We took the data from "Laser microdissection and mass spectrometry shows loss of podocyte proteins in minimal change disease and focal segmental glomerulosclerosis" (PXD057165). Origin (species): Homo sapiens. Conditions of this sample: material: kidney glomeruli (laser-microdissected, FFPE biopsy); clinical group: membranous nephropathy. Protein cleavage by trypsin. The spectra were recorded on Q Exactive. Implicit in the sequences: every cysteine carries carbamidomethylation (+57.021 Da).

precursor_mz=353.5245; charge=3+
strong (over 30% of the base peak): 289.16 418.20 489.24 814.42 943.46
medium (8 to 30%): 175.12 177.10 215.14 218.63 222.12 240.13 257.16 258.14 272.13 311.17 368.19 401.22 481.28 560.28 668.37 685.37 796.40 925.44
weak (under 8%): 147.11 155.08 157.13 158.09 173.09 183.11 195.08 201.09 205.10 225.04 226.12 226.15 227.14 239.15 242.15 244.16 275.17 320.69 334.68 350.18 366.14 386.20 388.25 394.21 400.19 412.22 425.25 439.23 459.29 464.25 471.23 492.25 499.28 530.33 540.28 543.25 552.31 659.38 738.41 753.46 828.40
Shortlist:
- EKQLAAENR	99%
Elemental formula: C43H75N15O16
Theoretical neutral mass: 1057.5516 Da
Bonds covered: 7 of 8
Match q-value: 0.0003
Precursor neutral mass: 1057.552 Da
Stretches of unproven order: E1-K2
Peaks accounted for:
m/z 158.09: y1-NH3
m/z 173.09: int. AE-CO
m/z 175.12: y1
m/z 201.09: int. AE
m/z 240.13: b2-H2O
m/z 242.15: int. QL
m/z 257.16: int. KQ
m/z 258.14: b2
m/z 272.13: y2-NH3
m/z 289.16: y2
m/z 368.19: b3-H2O
m/z 386.20: b3
m/z 400.19: y3-H2O
m/z 401.22: y7²⁺
m/z 418.20: y3
m/z 471.23: y4-H2O
m/z 481.28: b4-H2O
m/z 489.24: y4
m/z 499.28: b4
m/z 543.25: y5-NH3
m/z 552.31: b5-H2O
m/z 560.28: y5